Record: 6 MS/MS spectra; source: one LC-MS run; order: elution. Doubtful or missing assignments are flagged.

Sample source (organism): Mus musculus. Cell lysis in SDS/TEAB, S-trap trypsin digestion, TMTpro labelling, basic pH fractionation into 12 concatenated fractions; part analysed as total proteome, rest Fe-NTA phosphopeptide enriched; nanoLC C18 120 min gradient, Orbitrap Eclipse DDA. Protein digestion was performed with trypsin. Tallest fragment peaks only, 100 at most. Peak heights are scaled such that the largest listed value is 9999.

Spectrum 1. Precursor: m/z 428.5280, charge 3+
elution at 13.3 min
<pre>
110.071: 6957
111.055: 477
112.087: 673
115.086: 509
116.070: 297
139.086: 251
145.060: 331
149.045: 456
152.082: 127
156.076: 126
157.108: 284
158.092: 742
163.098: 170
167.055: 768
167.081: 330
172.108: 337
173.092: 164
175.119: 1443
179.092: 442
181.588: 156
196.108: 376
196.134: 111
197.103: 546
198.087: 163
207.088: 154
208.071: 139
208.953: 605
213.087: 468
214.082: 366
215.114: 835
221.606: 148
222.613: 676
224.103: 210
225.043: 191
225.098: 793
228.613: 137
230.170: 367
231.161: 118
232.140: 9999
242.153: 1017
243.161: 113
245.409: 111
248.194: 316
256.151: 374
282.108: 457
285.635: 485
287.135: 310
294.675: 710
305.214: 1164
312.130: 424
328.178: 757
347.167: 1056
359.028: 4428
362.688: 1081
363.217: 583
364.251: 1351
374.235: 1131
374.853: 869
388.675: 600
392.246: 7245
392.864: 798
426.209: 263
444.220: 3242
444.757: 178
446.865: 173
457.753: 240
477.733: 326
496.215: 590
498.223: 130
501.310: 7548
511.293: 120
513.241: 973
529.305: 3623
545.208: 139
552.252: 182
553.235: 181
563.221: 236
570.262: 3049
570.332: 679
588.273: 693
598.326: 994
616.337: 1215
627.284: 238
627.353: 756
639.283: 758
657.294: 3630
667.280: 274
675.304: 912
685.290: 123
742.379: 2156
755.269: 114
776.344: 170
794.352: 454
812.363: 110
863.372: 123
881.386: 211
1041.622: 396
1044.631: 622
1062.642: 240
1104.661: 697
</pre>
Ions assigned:
175.12 y1
232.14 y2
347.17 y3
444.22 y4
222.61 y4++
755.27 y7
392.25 b1
529.31 b2
616.34 b3
157.11 y1-H2O
158.09 y1-NH3
215.11 y2-NH3
426.21 y4-H2O
513.24 y5-H3PO4
570.26 y6-H3PO4
285.64 y6-H3PO4++
657.29 y7-H3PO4
794.35 y8-H3PO4
511.29 b2-H2O
256.15 b2-H2O++
598.33 b3-H2O
328.18 b4-H2O++
742.38 b5-H3PO4
477.73 b7-H3PO4++
364.25 a1
501.31 a2
145.06 int(SG)
197.10 int(HS-CO)
207.09 int(HS-H2O)
213.09 int(PD)
225.10 int(HS)
110.07 immonium H
112.09 immonium R-NH3
305.21 intact tag
Call: [+304.2071]-SHSGS[+79.9663]PDGR (almost certain)

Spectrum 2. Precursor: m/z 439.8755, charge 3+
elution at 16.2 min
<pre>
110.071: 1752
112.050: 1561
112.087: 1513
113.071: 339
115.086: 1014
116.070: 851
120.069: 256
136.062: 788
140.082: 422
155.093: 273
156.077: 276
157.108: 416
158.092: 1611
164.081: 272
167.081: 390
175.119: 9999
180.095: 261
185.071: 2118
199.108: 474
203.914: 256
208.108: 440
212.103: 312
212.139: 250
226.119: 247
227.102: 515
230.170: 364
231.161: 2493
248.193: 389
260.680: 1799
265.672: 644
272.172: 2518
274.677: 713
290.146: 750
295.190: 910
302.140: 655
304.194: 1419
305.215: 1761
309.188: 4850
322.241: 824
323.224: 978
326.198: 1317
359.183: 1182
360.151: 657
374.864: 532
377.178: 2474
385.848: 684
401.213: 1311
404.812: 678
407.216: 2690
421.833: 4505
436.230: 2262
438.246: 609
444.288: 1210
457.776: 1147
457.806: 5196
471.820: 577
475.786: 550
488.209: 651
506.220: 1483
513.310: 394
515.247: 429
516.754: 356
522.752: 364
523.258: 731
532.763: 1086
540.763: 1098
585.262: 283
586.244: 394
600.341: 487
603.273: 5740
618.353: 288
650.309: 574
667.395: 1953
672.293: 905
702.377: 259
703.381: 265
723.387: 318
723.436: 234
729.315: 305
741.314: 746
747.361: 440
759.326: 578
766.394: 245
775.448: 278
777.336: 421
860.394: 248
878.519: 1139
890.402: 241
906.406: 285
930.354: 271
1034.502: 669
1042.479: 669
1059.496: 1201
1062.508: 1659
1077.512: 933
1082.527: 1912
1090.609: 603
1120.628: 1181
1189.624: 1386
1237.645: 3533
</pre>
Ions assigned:
175.12 y1
290.15 y2
377.18 y3
506.22 y4
603.27 y5
302.14 y5++
231.16 b1++
274.68 b2++
157.11 y1-H2O
158.09 y1-NH3
360.15 y3-NH3
488.21 y4-H2O
585.26 y5-H2O
586.24 y5-NH3
672.29 y6-H3PO4
759.33 y7-H3PO4
265.67 b2-H2O++
309.19 b3-H3PO4++
407.22 p-H3PO4+++
112.09 immonium R-NH3
305.22 intact tag
Call: [+304.2071]-RSS[+79.9663]PESDR (highly likely)

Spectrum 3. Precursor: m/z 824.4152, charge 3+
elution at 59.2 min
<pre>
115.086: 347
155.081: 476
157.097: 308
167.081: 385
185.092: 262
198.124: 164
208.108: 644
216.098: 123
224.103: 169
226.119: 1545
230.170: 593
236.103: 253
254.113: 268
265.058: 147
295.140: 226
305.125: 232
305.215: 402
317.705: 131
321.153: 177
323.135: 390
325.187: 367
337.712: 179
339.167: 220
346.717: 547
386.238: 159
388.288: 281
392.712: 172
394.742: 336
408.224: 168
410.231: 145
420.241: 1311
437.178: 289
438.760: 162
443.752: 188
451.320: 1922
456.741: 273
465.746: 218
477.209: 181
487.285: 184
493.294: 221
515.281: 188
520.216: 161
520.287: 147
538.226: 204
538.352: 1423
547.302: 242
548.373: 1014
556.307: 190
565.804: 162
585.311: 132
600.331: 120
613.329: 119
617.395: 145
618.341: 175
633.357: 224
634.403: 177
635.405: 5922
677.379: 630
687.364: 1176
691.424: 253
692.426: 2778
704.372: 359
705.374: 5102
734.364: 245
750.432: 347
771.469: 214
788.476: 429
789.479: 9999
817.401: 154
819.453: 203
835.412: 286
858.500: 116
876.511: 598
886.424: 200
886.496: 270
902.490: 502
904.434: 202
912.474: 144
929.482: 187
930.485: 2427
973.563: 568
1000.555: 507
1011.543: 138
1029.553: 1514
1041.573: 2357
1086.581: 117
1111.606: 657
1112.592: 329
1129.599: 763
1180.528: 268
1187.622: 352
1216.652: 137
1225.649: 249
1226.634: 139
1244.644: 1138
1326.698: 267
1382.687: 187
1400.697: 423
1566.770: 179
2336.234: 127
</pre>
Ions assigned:
451.32 y1
538.35 y2
635.41 y3
692.43 y4
346.72 y4++
789.48 y5
876.51 y6
438.76 y6++
973.56 y7
487.29 y7++
835.41 y14++
420.24 b1
618.34 b3
705.37 b4
930.49 b6
1029.55 b7
1187.62 b9
1244.64 b10
617.40 y3-H2O
337.71 y4-H2O++
771.47 y5-H2O
386.24 y5-H2O++
858.50 y6-H2O
600.33 b3-H2O
687.36 b4-H2O
912.47 b6-H2O
1011.54 b7-H2O
1112.59 b8-H2O
1226.63 b10-H2O
1400.70 b12-H3PO4
493.29 a2
677.38 a4
902.49 a6
1216.65 a10
155.08 int(PG)
157.10 int(PS-CO)
167.08 int(PS-H2O)
185.09 int(PS)
198.12 int(PQ-CO)
216.10 int(TGG)
226.12 int(PQ)
265.06 int(S[+79.9663]P)
325.19 int(PQV)
339.17 int(PSPG)
305.22 intact tag
Call: [+304.2071]-DTPSPQVTGGSS[+79.9663]PSPGPSK[+304.2071] (highly likely); else [+304.2071]-DTPSPQVTGGS[+79.9663]SPSPGPSK[+304.2071] (less likely)

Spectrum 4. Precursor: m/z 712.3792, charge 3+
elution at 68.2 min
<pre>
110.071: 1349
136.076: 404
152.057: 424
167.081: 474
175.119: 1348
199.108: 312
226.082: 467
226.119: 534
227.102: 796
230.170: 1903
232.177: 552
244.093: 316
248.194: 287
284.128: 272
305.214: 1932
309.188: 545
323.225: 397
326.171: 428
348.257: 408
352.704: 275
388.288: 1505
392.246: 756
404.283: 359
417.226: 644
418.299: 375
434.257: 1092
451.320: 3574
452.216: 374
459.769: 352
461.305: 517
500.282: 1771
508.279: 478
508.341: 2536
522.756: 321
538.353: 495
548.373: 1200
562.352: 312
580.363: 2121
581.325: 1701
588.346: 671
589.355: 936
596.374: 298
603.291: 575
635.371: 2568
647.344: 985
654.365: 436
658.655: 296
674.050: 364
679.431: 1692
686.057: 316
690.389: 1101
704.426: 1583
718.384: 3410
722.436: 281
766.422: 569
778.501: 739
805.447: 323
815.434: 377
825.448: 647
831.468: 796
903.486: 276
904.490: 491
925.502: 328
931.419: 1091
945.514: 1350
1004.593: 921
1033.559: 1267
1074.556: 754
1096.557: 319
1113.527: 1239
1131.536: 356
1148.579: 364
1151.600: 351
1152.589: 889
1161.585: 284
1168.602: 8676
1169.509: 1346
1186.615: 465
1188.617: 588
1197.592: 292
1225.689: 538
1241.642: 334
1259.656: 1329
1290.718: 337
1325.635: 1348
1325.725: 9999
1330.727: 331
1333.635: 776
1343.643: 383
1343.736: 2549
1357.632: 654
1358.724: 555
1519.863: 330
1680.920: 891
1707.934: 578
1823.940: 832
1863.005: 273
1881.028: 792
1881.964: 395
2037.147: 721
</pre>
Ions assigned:
451.32 y1
580.36 y2
679.43 y3
778.50 y4
1004.59 y6
931.42 b5
522.76 b6++
1131.54 b7
1357.63 b9
562.35 y2-H2O
309.19 b3-H3PO4++
352.70 b4-H3PO4++
417.23 b5-H3PO4++
1033.56 b7-H3PO4
1113.53 b7-H2O
1259.66 b9-H3PO4
1358.72 b10-H3PO4
305.21 intact tag
Call: [+304.2071]-RSS[+79.9663]SELSPEVVEK[+304.2071] (about even); else [+304.2071]-RS[+79.9663]SSELSPEVVEK[+304.2071] (less likely); else [+304.2071]-RSSS[+79.9663]ELSPEVVEK[+304.2071] (less likely)

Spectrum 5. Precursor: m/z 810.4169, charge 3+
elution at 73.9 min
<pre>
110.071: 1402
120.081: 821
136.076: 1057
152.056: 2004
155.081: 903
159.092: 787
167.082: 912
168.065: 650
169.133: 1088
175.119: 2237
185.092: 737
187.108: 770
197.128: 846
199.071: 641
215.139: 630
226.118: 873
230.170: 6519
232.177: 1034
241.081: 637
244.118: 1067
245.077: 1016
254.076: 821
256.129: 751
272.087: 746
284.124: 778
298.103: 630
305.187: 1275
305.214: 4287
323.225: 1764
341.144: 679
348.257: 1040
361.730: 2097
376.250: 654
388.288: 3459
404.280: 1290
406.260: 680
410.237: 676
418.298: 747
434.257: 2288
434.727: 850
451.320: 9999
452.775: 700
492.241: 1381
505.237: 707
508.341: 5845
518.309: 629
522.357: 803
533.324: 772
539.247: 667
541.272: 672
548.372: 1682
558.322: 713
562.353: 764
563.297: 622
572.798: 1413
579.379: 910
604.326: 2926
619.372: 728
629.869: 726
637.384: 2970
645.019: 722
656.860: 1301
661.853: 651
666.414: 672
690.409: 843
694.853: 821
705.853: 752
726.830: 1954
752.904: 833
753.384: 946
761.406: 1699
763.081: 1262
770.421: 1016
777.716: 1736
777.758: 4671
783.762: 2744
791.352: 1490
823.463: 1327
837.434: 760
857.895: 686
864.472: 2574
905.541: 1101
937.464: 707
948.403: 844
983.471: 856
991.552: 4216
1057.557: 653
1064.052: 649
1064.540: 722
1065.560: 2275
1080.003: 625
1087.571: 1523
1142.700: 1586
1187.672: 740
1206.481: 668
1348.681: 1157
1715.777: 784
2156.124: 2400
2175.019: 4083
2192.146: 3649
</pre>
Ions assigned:
451.32 y1
508.34 y2
637.38 y3
823.46 y4
991.55 y6
1187.67 y8
864.47 y13++
434.26 b1
619.37 y3-H2O
604.33 b3-H3PO4
572.80 b8-H3PO4++
406.26 a1
777.76 p-H3PO4+++
284.12 int(GEP)
541.27 int(PTRGE)
159.09 immonium W
305.21 intact tag
Call: [+304.2071]-ETS[+79.9663]PTRGEPVPAWEGK[+304.2071] (highly likely); else [+304.2071]-ET[+79.9663]SPTRGEPVPAWEGK[+304.2071] (less likely)

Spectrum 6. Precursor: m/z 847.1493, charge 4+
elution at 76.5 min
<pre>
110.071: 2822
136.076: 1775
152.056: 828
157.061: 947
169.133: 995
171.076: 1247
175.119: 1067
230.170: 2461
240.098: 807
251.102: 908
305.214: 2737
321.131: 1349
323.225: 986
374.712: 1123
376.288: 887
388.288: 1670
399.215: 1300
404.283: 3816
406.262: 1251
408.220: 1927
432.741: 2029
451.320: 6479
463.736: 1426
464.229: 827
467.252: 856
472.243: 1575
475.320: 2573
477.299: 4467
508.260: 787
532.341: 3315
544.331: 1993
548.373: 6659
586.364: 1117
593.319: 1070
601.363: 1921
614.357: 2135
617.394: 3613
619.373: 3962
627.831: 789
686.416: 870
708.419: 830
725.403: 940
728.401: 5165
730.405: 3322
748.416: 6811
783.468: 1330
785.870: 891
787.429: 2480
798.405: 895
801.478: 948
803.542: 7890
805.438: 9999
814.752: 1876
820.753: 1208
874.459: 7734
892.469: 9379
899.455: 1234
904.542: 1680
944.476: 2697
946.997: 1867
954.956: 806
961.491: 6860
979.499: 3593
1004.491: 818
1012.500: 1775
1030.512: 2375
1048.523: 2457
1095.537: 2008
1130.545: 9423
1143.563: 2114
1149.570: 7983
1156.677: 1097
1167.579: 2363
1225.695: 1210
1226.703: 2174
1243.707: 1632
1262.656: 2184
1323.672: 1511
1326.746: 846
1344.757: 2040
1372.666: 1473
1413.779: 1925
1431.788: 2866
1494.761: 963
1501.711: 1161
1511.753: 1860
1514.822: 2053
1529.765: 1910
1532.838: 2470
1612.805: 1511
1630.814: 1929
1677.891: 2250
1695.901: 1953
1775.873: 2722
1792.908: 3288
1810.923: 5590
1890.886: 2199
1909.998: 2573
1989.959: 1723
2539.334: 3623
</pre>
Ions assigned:
451.32 y1
548.37 y2
899.46 y5
406.26 b1
477.30 b2
614.36 b3
728.40 b4
408.22 b5++
944.48 b6
508.26 b7++
1130.55 b8
1372.67 b10
1501.71 b11
617.39 y3-H3PO4
801.48 y5-H3PO4
798.41 b5-NH3
399.22 b5-H2O++
463.74 b6-H2O++
464.23 b6-NH3++
785.87 b12-H2O++
586.36 a3
110.07 immonium H
305.21 intact tag
Call: [+304.2071]-TAHNSEADLEESFNEHELEPSS[+79.9663]PK[+304.2071] (highly likely)